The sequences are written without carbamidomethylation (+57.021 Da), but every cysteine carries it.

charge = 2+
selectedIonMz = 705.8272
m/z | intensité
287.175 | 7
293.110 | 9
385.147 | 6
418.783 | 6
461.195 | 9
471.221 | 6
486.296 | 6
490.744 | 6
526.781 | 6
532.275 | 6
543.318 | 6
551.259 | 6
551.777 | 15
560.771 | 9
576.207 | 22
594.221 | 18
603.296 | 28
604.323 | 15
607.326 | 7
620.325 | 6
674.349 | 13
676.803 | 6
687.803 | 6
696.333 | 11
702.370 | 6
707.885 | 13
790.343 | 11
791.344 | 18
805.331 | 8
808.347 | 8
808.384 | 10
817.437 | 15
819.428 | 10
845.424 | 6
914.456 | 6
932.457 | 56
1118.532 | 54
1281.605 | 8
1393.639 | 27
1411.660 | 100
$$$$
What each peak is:
293.110,b2
551.259,y8-NH3²⁺
576.207,b4-H2O
594.221,b4
603.296,y5
790.343,b5-H2O
808.347,b5
817.437,y6
914.456,y7-H2O
932.457,y7
1118.532,y8
1281.605,y9
Best hit: EYWDK(+86.04)PEETK
Estimated probability: 90%
Other contenders: none found
Modified residues: hydroxyisobutyrylation on K5
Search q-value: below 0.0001
Protein match: Malonate--CoA ligase ACSF3, mitochondrial (Acsf3, Q3URE1)

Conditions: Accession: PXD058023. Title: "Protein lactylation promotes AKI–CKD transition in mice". Organism: Mus musculus. Cleaved with trypsin. Acquisition instrument: timsTOF Pro. The software merged each recognised isotope cluster into one peak at charge 1.